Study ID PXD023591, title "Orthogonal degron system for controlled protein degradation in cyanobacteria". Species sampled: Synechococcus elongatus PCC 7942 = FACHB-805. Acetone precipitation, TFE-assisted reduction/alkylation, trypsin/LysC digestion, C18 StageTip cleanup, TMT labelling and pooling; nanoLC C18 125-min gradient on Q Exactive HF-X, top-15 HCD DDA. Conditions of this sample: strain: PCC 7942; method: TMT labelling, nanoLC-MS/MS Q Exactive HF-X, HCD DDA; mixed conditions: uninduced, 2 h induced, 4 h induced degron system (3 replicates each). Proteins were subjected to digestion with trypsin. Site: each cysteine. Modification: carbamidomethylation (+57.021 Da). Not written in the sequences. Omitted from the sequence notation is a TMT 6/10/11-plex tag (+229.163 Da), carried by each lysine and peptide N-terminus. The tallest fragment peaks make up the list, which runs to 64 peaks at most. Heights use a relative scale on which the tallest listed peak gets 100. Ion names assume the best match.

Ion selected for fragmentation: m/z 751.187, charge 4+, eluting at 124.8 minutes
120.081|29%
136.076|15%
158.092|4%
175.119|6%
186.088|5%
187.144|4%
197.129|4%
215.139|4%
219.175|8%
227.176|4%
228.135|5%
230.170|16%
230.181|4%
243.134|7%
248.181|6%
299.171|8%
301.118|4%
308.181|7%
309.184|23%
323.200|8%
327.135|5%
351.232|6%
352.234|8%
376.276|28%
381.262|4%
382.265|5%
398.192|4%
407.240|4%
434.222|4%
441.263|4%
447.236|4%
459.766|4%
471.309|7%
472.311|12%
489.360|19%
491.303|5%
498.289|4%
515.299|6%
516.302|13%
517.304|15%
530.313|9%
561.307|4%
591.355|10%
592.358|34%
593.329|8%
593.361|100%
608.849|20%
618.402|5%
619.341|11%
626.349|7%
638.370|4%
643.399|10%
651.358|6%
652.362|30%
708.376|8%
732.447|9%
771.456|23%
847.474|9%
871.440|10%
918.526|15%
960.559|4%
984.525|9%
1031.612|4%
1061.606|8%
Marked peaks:
376.276: y1+ +K
489.360: y2+ +L
618.402: y3+ +E
732.447: y4+ +N
847.474: y5+ +D
960.559: y6+ +L
1061.606: y7+ +T
530.313: b3+ +VNS
643.399: b4+ +L
771.456: b5+ +Q
918.526: b6+ +F
1031.612: b7+ +L
299.171: int LNA
120.081: imm. F
230.170: tag ion
Rank 1: VNSLQFLNALLEAQGITLDNELK
How sure: highly likely
Modified residues: only the fixed ones
Molecular formula: C129[13C]8H227N31[15N]2O41
Calculated monoisotopic mass: 3000.6901 Da
Intensity explained: 28%
From protein: SpoVT-AbrB domain-containing protein (Synpcc7942_2255, Q31KY4)
Location: 48-70
Organism: Synechococcus elongatus
Observed mass: 3000.719 Da
Residues the ladder does not order: V1-S3, N8-I16